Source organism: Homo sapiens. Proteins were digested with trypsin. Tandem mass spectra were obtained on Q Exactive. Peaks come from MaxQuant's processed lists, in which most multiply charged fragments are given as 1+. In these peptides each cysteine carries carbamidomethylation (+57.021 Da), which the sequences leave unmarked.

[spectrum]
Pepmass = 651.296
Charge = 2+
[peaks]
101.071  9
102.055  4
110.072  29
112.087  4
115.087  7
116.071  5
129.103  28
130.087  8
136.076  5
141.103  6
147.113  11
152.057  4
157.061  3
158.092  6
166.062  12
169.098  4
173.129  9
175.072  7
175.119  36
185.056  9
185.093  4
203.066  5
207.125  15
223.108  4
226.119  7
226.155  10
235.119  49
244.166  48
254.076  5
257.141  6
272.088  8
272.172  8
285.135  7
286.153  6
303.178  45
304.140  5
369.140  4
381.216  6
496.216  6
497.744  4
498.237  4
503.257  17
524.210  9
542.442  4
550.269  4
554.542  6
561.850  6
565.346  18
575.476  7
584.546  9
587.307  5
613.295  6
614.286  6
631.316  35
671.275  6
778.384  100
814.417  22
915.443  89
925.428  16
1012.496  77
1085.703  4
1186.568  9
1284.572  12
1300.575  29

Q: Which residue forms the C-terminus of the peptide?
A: Residue: arginine (R).

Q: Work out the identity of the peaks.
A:
ion	m/z
y1 +R	175.12
y2 +Q	303.18
y4 +AE	503.26
y5 +Q	631.32
y6 +F	778.38
y7 +H	915.44
y8 +P	1012.50
y9++ +S	550.27
y10 +S	1186.57
b2 +DS	203.07
b5 +SPH	524.21
b6 +F	671.28
y1-NH3	158.09
y2-NH3	286.15
y5-NH3	614.29
y8-H2O++	497.74
y8-NH3++	498.24
b2-H2O	185.06
b3-H2O	272.09
b4-H2O	369.14
a2	175.07
a5	496.22
internal SP	185.09
internal PH-CO	207.13
internal PH	235.12
internal HF-CO	257.14
internal HF	285.14
imm Q	101.07
imm E	102.06
imm H	110.07
imm R-NH3	112.09

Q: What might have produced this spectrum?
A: {"DSSPHFQAEQR": "99%"}

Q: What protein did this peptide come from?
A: SUN domain-containing protein 2 (SUN2, Q9UH99), residues 265 to 275.

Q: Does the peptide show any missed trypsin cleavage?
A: No.

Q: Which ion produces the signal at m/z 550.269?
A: Ion y9++ is the peak at m/z 550.269: the last 9 residues (SPHFQAEQR), charge 2+.

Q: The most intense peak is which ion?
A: The ion y6 accounts for m/z 778.384: the last 6 residues (FQAEQR), charge 1+.